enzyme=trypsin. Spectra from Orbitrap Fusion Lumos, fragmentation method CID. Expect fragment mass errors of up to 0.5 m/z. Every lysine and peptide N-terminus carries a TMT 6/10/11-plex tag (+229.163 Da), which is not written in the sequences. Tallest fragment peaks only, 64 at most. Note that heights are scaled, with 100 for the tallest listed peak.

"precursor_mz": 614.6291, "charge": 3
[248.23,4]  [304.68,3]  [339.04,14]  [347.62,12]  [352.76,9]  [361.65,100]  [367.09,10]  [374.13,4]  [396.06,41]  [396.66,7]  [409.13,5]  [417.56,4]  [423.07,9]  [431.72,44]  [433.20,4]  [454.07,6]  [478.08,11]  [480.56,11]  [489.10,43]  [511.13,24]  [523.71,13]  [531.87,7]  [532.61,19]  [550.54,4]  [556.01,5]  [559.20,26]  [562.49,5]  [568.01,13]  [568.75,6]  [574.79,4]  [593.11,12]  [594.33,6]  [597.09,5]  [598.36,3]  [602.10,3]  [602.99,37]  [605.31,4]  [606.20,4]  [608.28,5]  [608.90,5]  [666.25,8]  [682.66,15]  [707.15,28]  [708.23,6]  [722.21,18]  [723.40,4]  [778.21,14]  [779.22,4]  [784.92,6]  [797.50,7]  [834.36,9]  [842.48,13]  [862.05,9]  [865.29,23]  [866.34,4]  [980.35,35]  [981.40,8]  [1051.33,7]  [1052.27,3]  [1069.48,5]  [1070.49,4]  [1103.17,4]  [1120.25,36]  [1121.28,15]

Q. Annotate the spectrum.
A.
* 478.08 = y4
* 593.11 = y5
* 707.15 = y6
* 778.21 = y7
* 865.29 = y8
* 433.20 = y8++
* 980.35 = y9
* 1051.33 = y10
* 1120.25 = y11
* 666.25 = y13++
* 367.09 = b1
* 454.07 = b2
* 511.13 = b3
* 608.28 = b4
* 304.68 = b4++
* 722.21 = b5
* 361.65 = b5++
* 396.06 = b6++
* 431.72 = b7++
* 489.10 = b8++
* 532.61 = b9++
* 568.01 = b10++
* 682.66 = b12++
* 784.92 = b14++
* 834.36 = b15++
* 523.71 = b9-H2O++
* 559.20 = b10-H2O++
* 339.04 = a1
* 480.56 = b8-NH3++ or b8-H2O++
* 708.23 = y6 13C
* 723.40 = b5 13C
* 779.22 = y7 13C
* 866.34 = y8 13C
* 981.40 = y9 13C
* 1052.27 = y10 13C
* 1121.28 = y11 13C

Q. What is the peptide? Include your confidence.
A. HSGPNS(-18.01)ADSANDGFVR [0.90]